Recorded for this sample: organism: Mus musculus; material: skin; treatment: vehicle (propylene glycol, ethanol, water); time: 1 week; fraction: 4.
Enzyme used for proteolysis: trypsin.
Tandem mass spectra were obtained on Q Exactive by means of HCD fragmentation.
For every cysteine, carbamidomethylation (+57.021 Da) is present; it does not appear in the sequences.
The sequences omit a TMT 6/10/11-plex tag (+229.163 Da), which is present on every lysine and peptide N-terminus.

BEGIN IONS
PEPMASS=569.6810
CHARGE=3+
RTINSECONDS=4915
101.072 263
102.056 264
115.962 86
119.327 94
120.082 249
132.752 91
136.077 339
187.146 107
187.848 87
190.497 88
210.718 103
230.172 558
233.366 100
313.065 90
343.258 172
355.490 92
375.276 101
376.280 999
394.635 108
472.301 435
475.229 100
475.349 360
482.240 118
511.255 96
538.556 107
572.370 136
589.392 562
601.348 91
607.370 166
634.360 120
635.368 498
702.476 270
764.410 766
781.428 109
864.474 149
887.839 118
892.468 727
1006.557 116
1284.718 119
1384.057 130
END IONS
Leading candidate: LEYEQLLNVK, secure, 99%
PTMs: only the fixed ones | Elemental formula: C73[13C]8H133N15[15N]2O22 | Calculated mass: 1706.0020 Da | Precursor mass error: +11.2 ppm | Intensity explained: 72% | Backbone bonds with an ion: 9 of 9 | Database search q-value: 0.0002 | Neutral mass: 1706.021 Da | Order not fixed by the main ion series: none
Interpreted peaks:
* 376.280 = y1
* 475.349 = y2
* 589.392 = y3
* 702.476 = y4
* 343.258 = b1
* 472.301 = b2
* 635.368 = b3
* 764.410 = b4
* 892.468 = b5
* 572.370 = y3-17
* 607.370 = a3
* 864.474 = a5
* 101.072 = imm(Q)
* 102.056 = imm(E)
* 136.077 = imm(Y)
* 230.172 = cleaved tag